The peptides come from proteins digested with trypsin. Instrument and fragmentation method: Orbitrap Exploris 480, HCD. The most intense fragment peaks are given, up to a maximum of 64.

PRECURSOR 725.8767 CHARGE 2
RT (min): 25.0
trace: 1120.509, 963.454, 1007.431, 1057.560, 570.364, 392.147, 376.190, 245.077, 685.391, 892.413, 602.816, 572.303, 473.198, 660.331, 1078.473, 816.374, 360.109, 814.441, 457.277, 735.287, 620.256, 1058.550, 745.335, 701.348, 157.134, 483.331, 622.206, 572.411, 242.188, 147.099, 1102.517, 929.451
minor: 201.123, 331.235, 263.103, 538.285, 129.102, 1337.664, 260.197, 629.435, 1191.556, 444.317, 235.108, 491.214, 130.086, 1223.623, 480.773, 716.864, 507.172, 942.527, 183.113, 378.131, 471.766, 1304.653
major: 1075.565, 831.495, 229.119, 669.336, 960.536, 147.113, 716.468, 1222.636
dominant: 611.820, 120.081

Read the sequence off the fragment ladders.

The 2+ precursor at m/z 725.8767 corresponds to a neutral mass of 1449.739 Da.

y series, reading in from the C-terminus, initial value water plus a proton (19.018):
y1 147.113: +128.095 = K
y2 260.197: +113.084 = L/I
y3 331.235: +71.038 = A
y4 444.317: +113.082 = L/I
y5 572.411: +128.094 = K
y6 629.435: +57.024 = G
y7 716.468: +87.033 = S
y8 831.495: +115.027 = D
y9 960.536: +129.041 = E
y10 1075.565: +115.029 = D
y11 1222.636: +147.071 = F
y12 1337.664: +115.028 = D
Last y ion to whole peptide (MH+): 113.08 = L/I

Beginning at a proton (1.007), read the b ions from the N-terminus:
b2 229.119: +228.112 = a gap (could be D + L/I, or E + V, or M + P, in either order)
b3 376.190: +147.071 = F
b4 491.214: +115.024 = D
b5 620.256: +129.042 = E
b6 735.287: +115.031 = D
b(n) 1007.431: +272.144 = residues left unassigned
b(n) 1120.509: +113.078 = L/I
b(n) 1191.556: +71.047 = A
Taking water and the last b ion from MH+ leaves 241.18 = a gap (could be K + L/I, in either order)

Sequence matched: LDFDEDSGKIALK (theoretical mass 1449.735 Da). The mass differences alone cannot distinguish L from I.

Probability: 99%
Peak annotations: 120.08 [F immonium], 129.10 [y1-H2O], 130.09 [y1-NH3], 147.11 [y1], 201.12 [a2], 229.12 [b2], 235.11 [int. DF-CO], 242.19 [y2-H2O], 245.08 [int. DE], 260.20 [y2], 263.10 [int. DF], 331.24 [y3], 376.19 [b3], 378.13 [int. DFD], 392.15 [int. FDE], 444.32 [y4], 471.77 [y9-H2O++], 480.77 [y9++], 491.21 [b4], 507.17 [int. DFDE], 538.29 [y10++], 572.41 [y5], 602.82 [y11-H2O++], 611.82 [y11++], 620.26 [b5], 629.44 [y6], 660.33 [y12-H2O++], 669.34 [y12++], 716.47 [y7], 716.86 [precursor-H2O++], 735.29 [b6], 831.50 [y8], 942.53 [y9-H2O], 960.54 [y9], 1007.43 [b9], 1057.56 [y10-H2O], 1075.57 [y10], 1102.52 [b10-H2O], 1120.51 [b10], 1191.56 [b11], 1222.64 [y11], 1337.66 [y12]